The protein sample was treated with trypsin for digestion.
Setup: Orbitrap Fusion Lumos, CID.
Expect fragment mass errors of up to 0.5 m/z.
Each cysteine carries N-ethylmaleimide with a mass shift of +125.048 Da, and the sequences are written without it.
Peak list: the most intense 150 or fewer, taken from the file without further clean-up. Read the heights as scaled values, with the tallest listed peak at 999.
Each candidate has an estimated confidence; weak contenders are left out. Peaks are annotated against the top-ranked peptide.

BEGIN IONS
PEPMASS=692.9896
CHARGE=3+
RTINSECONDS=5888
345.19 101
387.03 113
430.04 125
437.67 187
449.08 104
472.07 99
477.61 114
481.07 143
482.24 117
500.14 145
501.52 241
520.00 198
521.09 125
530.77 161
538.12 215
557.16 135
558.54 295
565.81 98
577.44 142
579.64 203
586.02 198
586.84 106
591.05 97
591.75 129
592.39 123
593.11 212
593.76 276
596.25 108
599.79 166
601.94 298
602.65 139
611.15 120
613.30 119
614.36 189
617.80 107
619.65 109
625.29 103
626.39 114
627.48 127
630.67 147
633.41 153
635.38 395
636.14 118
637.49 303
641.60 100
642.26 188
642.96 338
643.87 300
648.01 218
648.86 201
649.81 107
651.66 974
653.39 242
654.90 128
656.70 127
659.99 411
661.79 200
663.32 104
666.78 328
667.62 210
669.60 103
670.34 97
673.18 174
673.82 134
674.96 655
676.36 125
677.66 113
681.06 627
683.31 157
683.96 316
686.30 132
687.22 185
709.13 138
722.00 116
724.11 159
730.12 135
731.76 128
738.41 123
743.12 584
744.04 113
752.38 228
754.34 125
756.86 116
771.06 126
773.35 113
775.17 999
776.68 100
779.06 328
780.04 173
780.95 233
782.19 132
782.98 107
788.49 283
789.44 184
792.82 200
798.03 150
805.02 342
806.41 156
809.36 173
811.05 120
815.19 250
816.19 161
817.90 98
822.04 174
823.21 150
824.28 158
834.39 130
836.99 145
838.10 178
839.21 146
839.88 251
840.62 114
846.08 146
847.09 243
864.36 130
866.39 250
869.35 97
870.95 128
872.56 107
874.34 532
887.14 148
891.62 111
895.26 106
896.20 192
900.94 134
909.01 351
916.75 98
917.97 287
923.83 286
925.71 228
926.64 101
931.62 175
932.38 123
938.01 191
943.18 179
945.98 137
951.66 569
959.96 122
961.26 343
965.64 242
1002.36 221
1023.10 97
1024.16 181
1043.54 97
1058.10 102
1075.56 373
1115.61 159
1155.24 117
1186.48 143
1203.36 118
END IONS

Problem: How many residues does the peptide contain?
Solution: Residue count: 16.

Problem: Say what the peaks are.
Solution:
775.17  y6+
651.66  b10++
743.12  b6+
951.66  b15++
874.34  b7+
659.99  y5+
1075.56  y8+
961.26  y7+
1002.36  b8+
538.12  y8++
500.14  b4+
557.16  b5+
1203.36  y9+
744.04  b6+ M+1
387.03  b3+
895.26  b14++
345.19  y3+

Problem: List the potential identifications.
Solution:
#1 RVMIGWMQNWDSCGIR (99%)

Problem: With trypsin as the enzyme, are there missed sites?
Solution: The count is 1, after R1.

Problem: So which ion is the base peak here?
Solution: m/z 775.17 is due to y6+, that is, the last 6 residues (DSCGIR), charge 1+.